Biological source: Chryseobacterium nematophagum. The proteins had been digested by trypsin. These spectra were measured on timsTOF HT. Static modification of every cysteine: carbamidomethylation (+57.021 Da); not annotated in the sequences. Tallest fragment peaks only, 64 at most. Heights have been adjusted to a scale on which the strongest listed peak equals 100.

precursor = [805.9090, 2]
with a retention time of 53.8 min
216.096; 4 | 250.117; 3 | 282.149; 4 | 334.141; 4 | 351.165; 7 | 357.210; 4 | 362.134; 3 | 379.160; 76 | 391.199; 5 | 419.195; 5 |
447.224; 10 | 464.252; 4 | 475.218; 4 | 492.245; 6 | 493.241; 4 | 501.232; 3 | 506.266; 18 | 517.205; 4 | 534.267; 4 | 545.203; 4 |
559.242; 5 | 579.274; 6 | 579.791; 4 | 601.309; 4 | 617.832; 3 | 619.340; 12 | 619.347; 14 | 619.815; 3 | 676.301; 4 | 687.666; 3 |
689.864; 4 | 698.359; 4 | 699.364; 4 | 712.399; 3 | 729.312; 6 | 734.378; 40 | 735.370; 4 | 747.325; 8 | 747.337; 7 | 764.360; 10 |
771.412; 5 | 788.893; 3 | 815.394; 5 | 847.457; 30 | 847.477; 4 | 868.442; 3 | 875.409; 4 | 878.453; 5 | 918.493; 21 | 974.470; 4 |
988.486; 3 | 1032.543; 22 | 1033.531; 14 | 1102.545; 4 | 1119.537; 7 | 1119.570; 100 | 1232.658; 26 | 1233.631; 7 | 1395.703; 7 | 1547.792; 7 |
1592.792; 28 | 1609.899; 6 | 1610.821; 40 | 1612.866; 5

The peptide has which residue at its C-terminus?
K = lysine.

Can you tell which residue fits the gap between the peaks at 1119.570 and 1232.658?
Measured gap 113.088 versus residue mass 113.084: a match to leucine or isoleucine (L/I).

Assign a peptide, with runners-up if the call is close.
TNYISNALDIMEVK
Certainty: very strong

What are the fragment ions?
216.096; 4 [b2] | 250.117; 3 [?] | 282.149; 4 [?] | 334.141; 4 [?] | 351.165; 7 [a3] | 357.210; 4 [y3-18] | 362.134; 3 [b3-17] | 379.160; 76 [b3] | 391.199; 5 [internal NYI] | 419.195; 5 [?] |
447.224; 10 [?] | 464.252; 4 [a4] | 475.218; 4 [b4-17] | 492.245; 6 [b4] | 493.241; 4 [?] | 501.232; 3 [?] | 506.266; 18 [y4] | 517.205; 4 [?] | 534.267; 4 [?] | 545.203; 4 [?] |
559.242; 5 [?] | 579.274; 6 [b5] | 579.791; 4 [?] | 601.309; 4 [?] | 617.832; 3 [?] | 619.340; 12 [?] | 619.347; 14 [y5] | 619.815; 3 [?] | 676.301; 4 [b6-17] | 687.666; 3 [?] |
689.864; 4 [?] | 698.359; 4 [y12^2] | 699.364; 4 [?] | 712.399; 3 [?] | 729.312; 6 [?] | 734.378; 40 [y6] | 735.370; 4 [?] | 747.325; 8 [b7-17] | 747.337; 7 [?] | 764.360; 10 [b7] |
771.412; 5 [?] | 788.893; 3 [?] | 815.394; 5 [?] | 847.457; 30 [y7] | 847.477; 4 [?] | 868.442; 3 [?] | 875.409; 4 [?] | 878.453; 5 [?] | 918.493; 21 [y8] | 974.470; 4 [b9-18] |
988.486; 3 [?] | 1032.543; 22 [y9] | 1033.531; 14 [?] | 1102.545; 4 [y10-17] | 1119.537; 7 [?] | 1119.570; 100 [y10] | 1232.658; 26 [y11] | 1233.631; 7 [?] | 1395.703; 7 [y12] | 1547.792; 7 [?] |
1592.792; 28 [?] | 1609.899; 6 [?] | 1610.821; 40 [?] | 1612.866; 5 [?]